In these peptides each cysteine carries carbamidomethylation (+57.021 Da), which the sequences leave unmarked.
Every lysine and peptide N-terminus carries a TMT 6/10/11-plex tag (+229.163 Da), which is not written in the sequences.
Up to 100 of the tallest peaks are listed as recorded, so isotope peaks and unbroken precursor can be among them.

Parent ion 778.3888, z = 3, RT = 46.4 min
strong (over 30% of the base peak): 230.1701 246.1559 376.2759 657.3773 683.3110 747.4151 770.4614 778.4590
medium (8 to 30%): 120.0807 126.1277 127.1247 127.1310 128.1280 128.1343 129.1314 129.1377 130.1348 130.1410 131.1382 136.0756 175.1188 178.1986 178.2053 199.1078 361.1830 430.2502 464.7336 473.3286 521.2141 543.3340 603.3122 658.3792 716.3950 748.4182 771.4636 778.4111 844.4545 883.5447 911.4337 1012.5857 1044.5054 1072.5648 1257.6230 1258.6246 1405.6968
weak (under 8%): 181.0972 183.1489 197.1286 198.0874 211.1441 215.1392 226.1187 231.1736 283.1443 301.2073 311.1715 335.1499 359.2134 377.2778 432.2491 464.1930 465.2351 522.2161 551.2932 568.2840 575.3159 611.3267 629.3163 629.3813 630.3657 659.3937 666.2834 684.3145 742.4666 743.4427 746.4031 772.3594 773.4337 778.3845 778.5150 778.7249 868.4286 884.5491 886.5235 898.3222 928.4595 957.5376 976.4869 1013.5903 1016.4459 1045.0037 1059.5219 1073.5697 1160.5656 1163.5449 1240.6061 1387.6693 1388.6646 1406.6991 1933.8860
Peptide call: AMGNLQIDFADPQRADDAR
Confidence: 0.99
Calculated mass: 2332.1433 Da | Error: +0.6 ppm | Explained intensity: 44% | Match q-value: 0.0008 | Protein's organism: Mus musculus | Order taken from the database: G3-N4, F9-D11, P12-D16
What each peak is: 246.16 [y2] | 683.31 [int(PQRADD)] | 230.17 [tag ion] | 464.73 [y8^2] | 175.12 [y1] | 130.14 [reporter] | 126.13 [reporter] | 128.13 [reporter] | 844.45 [b6] | 129.14 [reporter] | 130.13 [reporter] | 1044.51 [b17^2] | 603.31 [b4] | 128.13 [reporter] | 1405.70 [b11] | 127.13 [reporter] | 129.13 [reporter] | 1072.56 [b8] | 716.40 [b5] | 120.08 [imm F] | 911.43 [y8-NH3] | 127.12 [reporter] | 361.18 [y3] | 131.14 [reporter] | 568.28 [int(PQRAD)] | 432.25 [b2] | 1045.00 [b17^2 13C] | 301.21 [b1] | 778.38 [precursor^3] | 465.24 [y8^2 13C] | 1406.70 [b11 13C] | 684.31 [int(PQRADD) 13C] | 928.46 [y8] | 181.10 [y3^2] | 1073.57 [b8 13C] | 575.32 [a4] | 957.54 [b7] | 231.17 [tag ion 13C]

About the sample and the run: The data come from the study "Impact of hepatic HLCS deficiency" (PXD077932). Species: Mus musculus. Experimental condition: run type: fraction series; material: liver; genotype: Hlcs floxed; time: 24 h fasted; tmt mix: eGFP-injected control and iCre-injected Hlcs liver knockout; fraction: 1. enzyme=trypsin. MS/MS on Orbitrap Fusion Lumos, fragmentation by HCD.